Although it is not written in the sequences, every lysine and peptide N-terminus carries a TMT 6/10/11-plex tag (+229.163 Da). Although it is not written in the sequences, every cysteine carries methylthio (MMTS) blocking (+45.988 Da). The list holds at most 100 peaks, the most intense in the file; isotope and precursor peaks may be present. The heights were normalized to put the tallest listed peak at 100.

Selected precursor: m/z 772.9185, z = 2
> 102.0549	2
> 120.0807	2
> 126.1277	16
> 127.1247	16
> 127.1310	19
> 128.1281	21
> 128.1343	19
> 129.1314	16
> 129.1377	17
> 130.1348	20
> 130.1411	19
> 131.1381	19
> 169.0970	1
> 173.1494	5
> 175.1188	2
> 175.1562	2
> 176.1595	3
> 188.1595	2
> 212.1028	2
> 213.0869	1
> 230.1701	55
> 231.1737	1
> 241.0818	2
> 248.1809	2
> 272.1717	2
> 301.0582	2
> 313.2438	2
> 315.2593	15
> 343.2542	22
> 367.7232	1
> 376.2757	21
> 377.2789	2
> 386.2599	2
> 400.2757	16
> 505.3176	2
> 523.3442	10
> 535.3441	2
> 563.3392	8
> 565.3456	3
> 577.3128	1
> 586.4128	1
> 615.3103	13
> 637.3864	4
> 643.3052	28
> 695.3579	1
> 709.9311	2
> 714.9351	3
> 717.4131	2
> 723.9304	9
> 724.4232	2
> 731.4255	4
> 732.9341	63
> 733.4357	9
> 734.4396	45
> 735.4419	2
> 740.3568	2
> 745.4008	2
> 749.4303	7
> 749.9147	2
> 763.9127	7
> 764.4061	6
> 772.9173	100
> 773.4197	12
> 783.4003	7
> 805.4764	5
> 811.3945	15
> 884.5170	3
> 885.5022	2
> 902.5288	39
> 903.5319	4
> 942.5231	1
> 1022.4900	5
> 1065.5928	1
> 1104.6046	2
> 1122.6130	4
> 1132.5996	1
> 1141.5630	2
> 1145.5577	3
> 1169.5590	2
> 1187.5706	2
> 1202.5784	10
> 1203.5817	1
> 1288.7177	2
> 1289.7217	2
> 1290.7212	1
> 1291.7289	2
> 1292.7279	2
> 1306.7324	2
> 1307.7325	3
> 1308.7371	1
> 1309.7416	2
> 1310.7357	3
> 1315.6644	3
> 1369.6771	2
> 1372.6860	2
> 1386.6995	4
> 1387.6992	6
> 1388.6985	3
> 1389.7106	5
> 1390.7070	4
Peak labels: 772.9173 p++; 230.1701 intact tag; 734.4396 y4; 902.5288 y6; 643.3052 b3; 343.2542 b1; 376.2757 y1; 128.1281 reporter; 130.1348 reporter; 127.1310 reporter; 128.1343 reporter; 131.1381 reporter; 130.1411 reporter; 129.1377 reporter; 129.1314 reporter; 127.1247 reporter; 126.1277 reporter; 400.2757 b2; 315.2593 a1; 811.3945 b5; 615.3103 a3; 773.4197 p++ isotope; 523.3442 y2; 1202.5784 y8; 723.9304 p-H3PO4++; 763.9127 p-H2O++; 783.4003 a5; 805.4764 y5; 1022.4900 b7; 637.3864 y3; 903.5319 y6 isotope; 1145.5577 y7; 1141.5630 a8; 301.0582 internal-GY(ph); 212.1028 internal-PN; 735.4419 y4 isotope; 377.2789 y1 isotope; 740.3568 b4; 885.5022 y6-NH3; 1169.5590 b8; 120.0807 immonium F; 717.4131 y4-NH3; 169.0970 internal-PA; 367.7232 y4++; 1203.5817 y8 isotope; 231.1737 intact tag isotope
What it could be: {"IGY(ph)PAPNFK": "99%"}
Modified residues: phosphorylation on Y3; Share of listed intensity explained: 75%; Cleavages seen: 8 of 8; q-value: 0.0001; Source protein: Peroxiredoxin-1 (Prdx1, P35700); Location: 8-16; Residues whose order the peaks leave open: none

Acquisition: The sample was obtained from Mus musculus. Experimental condition: strain: C57BL/6J; material: quadriceps muscle; extract: TiO2 phosphopeptide enrichment (acetyl-lysine flow-through); sex: male; mixed groups: young, aged, aged + Corylin, pooled reference. The digest was prepared with trypsin. Mass spectrometer: Orbitrap Fusion Lumos.